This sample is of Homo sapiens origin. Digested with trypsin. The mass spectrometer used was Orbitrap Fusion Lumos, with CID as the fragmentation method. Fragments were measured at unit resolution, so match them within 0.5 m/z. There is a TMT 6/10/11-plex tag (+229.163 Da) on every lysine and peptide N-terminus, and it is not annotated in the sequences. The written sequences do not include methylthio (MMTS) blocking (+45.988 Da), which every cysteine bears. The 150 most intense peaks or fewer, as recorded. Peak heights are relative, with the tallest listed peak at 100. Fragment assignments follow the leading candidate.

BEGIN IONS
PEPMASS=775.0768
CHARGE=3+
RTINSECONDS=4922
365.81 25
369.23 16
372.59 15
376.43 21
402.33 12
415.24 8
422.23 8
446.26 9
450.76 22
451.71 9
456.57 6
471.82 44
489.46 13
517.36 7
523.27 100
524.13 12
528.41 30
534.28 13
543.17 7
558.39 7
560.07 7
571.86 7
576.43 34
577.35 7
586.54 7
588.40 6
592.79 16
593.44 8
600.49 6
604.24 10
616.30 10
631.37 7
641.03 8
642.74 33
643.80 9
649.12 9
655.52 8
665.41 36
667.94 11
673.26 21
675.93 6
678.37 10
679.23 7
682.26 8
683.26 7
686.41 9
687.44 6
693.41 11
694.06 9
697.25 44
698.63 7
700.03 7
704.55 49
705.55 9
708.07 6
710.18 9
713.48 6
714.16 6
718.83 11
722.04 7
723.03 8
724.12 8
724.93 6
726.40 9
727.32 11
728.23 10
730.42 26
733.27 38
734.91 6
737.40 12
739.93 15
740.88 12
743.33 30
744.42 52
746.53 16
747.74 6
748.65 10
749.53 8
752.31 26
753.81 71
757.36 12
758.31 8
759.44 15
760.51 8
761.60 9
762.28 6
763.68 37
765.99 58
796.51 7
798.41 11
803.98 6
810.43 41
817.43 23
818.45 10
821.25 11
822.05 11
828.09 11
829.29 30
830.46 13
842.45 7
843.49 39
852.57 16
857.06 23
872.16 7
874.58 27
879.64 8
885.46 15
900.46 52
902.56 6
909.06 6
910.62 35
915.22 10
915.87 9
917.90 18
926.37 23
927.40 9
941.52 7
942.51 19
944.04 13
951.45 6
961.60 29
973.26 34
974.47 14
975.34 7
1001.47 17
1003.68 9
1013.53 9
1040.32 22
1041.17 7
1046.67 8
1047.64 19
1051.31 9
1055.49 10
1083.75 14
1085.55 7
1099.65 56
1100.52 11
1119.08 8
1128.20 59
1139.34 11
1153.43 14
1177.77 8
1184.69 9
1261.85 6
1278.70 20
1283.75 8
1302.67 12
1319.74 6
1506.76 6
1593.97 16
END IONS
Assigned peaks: 376.43 y1 | 489.46 y2 | 576.43 y3 | 704.55 y4 | 1278.70 y9 | 1593.97 y12 | 961.60 y15 2+ | 402.33 b2 | 730.42 b5 | 365.81 b5 2+ | 523.27 b8 2+ | 810.43 b13 2+ | 917.90 b15 2+ | 713.48 b5-NH3 | 697.25 b11 2+ or y10 2+ | 753.81 b12 2+ or y11 2+ | 817.43 b6 or y5 | 874.58 b14 2+ or y14-H2O 2+ | 577.35 y3 isotope | 705.55 y4 isotope
Likeliest peptide: GN[Deamidated]RGDSIDQCALIQSIK, probable, 95%
Precursor error: +0.4 ppm | Explained intensity: 25% | Bond coverage: 7 of 16 | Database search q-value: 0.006 | Order taken from the database: G1-N2, R3-D5, S6-D8, Q9-I13